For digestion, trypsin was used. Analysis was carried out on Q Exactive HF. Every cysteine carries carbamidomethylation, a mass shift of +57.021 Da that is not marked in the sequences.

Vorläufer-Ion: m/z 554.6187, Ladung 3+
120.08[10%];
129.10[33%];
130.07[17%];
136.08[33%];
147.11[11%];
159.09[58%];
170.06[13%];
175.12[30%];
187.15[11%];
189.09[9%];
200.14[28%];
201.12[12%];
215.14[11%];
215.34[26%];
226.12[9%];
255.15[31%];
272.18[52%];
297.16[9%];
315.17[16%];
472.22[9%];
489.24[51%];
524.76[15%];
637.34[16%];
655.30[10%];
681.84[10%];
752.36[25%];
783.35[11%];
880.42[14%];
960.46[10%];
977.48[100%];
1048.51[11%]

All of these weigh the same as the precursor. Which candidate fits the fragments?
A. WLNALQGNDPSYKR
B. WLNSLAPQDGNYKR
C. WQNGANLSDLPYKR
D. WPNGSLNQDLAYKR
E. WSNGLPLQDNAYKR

Select B (WLNSLAPQDGNYKR).

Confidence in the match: almost certain
Marked peaks: imm(Y) (136.08); imm(W) (159.09); y1 (175.12); int(SL) (201.12); int(PQ) (226.12); a2 (272.18); int(APQ) (297.16); int(LNS) (315.17); y8++ (489.24); y9++ (524.76); y5 (637.34); y12++ (681.84); y6 (752.36); y7 (880.42); y8-NH3 (960.46); y8 (977.48); y9 (1048.51)